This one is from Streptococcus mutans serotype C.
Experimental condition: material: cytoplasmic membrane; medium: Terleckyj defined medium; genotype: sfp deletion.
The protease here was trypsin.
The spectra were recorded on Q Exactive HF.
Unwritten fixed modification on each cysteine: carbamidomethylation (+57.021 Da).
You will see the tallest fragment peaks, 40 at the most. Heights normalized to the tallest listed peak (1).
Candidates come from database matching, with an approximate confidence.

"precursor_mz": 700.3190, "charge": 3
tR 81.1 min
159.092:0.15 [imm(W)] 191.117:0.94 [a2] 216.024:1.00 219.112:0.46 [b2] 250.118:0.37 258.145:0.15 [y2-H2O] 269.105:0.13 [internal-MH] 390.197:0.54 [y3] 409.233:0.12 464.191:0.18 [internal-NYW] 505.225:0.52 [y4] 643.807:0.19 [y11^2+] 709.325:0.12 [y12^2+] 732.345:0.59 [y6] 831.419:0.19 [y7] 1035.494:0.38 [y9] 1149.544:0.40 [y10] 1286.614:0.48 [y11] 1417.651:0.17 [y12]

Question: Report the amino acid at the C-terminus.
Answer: K, that is, lysine.

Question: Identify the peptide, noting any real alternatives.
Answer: FANYWMHNGFVNIDNEK (confidence 0.99)

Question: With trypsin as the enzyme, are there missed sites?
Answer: No missed sites.